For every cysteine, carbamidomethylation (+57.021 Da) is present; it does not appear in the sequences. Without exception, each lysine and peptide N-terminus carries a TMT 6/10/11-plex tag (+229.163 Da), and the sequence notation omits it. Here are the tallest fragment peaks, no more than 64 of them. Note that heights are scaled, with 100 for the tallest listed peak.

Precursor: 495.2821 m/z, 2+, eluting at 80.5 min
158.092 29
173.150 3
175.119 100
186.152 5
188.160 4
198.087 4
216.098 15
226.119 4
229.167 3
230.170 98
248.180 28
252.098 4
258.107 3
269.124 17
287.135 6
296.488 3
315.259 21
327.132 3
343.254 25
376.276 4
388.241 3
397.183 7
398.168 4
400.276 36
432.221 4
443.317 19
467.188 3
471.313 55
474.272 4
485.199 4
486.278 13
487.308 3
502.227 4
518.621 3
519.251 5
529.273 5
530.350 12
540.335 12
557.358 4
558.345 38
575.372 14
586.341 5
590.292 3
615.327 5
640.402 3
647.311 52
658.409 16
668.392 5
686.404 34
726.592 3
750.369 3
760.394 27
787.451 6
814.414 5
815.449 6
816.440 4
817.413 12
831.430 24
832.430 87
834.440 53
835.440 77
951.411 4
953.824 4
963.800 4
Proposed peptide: LGASQER 0.99
Mods: only the fixed ones
Elemental formula: C38[13C]4H73N12[15N]O14
Mass error: -0.8 ppm
Share of listed intensity explained: 58%
Bond coverage: 6 of 6
Protein match: Elongin-A (ELOA, Q14241)
Species: Homo sapiens
Observed mass: 988.550 Da
Annotated peaks: 175.12 -> y1, 432.22 -> y3, 519.25 -> y4, 590.29 -> y5, 647.31 -> y6, 343.25 -> b1, 400.28 -> b2, 471.31 -> b3, 558.35 -> b4, 686.40 -> b5, 815.45 -> b6, 158.09 -> y1-NH3, 287.14 -> y2-NH3, 502.23 -> y4-NH3, 540.34 -> b4-H2O, 668.39 -> b5-H2O, 315.26 -> a1, 443.32 -> a3, 530.35 -> a4, 658.41 -> a5, 787.45 -> a6, 486.28 -> p-H2O²⁺, 198.09 -> int. SQ-H2O, 216.10 -> int. SQ, 258.11 -> int. QE, 230.17 -> intact tag

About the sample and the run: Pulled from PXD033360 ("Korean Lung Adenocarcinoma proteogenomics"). The sample was sourced from Homo sapiens. Recorded for this sample: material: lung tissue; clinical group: never-smoker lung adenocarcinoma without EGFR or ALK alteration; extract: tryptic peptides, high-pH reversed-phase fraction, global proteome; fraction: 12. Proteins were cut into peptides with trypsin. MS/MS on Q Exactive, fragmentation by HCD.